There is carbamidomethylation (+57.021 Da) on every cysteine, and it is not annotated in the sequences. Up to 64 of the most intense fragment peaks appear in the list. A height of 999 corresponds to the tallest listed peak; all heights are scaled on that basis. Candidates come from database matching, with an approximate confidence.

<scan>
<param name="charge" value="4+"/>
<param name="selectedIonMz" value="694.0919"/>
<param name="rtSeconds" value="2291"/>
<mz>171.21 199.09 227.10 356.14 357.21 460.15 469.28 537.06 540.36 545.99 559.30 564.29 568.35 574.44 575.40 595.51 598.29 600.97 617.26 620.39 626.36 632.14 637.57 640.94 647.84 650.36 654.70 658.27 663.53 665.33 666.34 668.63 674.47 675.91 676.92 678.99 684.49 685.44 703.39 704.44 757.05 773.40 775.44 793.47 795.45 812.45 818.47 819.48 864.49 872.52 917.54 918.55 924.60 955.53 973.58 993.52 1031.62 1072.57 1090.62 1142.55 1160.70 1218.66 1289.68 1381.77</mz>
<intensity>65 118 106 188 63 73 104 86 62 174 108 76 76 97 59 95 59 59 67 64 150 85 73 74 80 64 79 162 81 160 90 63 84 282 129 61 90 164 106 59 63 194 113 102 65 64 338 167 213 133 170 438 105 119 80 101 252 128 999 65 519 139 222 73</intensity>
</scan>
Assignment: VVDPSGAFVTYAGQYQPEAQTFLER
ID confidence: secure
PTMs: none
Formula: C126H185N31O40
Monoisotopic mass: 2772.3395 Da
Share of listed intensity explained: 37%
Bond coverage: 13 of 24
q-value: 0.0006
Measured neutral mass: 2772.338 Da
Residues the ladder does not order: D3-A7, Y11-Q14, F22-R25
Fragment matches: y9 1090.62; y7 864.49; b8 773.40; y9++ 545.99; y5 665.33; b7 626.36; y10 1218.66; b9 872.52; y9-H2O 1072.57; b10-H2O or b18++ 955.53; b2 199.09; y6 793.47; y8 993.52; b12-H2O++ 595.51; y5 isotope 666.34; b10 973.58; y4 564.29; y11 1381.77; a2 171.21; a7 598.29

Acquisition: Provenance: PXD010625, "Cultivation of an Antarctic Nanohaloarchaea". The sample: run type: fraction series; organism: Candidatus Nanohaloarchaeum antarcticus with Halorubrum lacusprofundi (enrichment co-culture); material: cells (whole cell protein extract); extract: SDS-PAGE gel slice, in-gel trypsin digest; fraction: gel slice 95-175 kDa. The digestion used trypsin. Data were collected on Orbitrap Fusion Lumos. Fragment m/z values are accurate only to about 0.5.